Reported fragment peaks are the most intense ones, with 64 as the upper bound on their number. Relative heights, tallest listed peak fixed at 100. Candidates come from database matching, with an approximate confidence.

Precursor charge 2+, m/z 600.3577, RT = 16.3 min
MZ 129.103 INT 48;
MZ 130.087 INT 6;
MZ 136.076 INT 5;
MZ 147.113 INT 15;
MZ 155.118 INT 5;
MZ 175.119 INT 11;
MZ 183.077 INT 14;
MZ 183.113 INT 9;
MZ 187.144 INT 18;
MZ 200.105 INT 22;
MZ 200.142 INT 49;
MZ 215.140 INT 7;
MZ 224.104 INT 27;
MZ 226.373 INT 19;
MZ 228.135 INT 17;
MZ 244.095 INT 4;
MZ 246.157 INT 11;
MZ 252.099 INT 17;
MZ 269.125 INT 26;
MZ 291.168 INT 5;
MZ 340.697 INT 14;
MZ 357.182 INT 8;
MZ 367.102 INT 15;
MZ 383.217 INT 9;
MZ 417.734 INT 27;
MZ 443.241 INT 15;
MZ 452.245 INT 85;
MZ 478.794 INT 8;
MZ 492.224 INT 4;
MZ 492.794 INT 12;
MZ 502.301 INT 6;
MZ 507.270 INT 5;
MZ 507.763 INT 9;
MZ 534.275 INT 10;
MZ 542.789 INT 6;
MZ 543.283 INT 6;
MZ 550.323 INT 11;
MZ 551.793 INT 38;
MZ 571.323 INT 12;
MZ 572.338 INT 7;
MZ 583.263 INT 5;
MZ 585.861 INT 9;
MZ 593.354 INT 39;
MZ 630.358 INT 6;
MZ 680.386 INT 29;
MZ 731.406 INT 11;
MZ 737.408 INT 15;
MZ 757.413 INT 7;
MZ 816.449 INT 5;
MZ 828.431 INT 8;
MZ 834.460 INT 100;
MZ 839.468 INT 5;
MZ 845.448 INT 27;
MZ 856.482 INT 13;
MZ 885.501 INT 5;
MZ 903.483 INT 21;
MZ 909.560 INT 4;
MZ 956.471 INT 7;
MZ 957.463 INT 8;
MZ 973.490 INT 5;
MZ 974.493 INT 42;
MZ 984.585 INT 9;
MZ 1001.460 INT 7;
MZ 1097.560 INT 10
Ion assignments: 147.113 -> y_1; 291.168 -> y_3; 909.560 -> b_8; 129.103 -> y_1-H2O; 130.087 -> y_1-NH3
Matches:
1. KRPVSDLLSGK (60%)
Precursor neutral mass: 1198.701 Da
Likely also present: NLENTQNQIK, 2+, precursor 601.32. Ions: 228.135 -> b_2; 502.301 -> y_4; 630.358 -> y_5; 731.406 -> y_6; 845.448 -> y_7; 974.493 -> y_8

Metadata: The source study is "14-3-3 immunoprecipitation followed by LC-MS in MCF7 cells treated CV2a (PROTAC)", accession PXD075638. Derived from Homo sapiens. Sample details: strain: MCF7; material: cells; extract: pan-14-3-3 immunoprecipitation. enzyme=trypsin. The mass spectrometer used was Orbitrap Exploris 480, with HCD as the fragmentation method.